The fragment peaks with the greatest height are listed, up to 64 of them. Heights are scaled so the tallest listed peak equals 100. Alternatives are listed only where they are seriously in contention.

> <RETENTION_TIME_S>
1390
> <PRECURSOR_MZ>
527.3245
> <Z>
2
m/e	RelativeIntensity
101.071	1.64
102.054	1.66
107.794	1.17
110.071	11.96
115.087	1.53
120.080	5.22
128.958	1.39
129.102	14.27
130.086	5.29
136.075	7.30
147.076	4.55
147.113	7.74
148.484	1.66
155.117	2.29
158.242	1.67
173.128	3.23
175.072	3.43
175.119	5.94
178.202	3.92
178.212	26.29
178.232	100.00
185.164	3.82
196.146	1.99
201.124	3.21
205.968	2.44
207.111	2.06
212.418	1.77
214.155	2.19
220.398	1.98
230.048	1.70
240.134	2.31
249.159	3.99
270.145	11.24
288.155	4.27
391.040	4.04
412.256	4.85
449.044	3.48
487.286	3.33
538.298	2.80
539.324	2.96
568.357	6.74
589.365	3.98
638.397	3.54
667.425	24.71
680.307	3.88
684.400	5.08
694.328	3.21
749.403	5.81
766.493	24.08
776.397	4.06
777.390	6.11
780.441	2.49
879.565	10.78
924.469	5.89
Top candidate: SSLVVRPPAK
Confidence in the match: near certain
PTMs: none; Cleavages seen: 6 of 9; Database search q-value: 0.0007; Protein match: Putative extensin (At2g46630, Q9ZNU3); Neutral mass: 1052.634 Da; Order not shown by the fragments: P7-A9
What each peak is: {"129.102": "y1-H2O", "130.086": "y1-NH3", "147.076": "a2", "147.113": "y1", "175.072": "b2", "201.124": "y2-NH3", "270.145": "b3-H2O", "288.155": "b3", "412.256": "y4", "568.357": "y5", "667.425": "y6", "766.493": "y7"}

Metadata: The biological source of the sample is Arabidopsis thaliana. The sample: strain: Col-0; method: IP-MS, 140 min gradient, Orbitrap. The proteins were cleaved with trypsin. Fragmentation technique: HCD.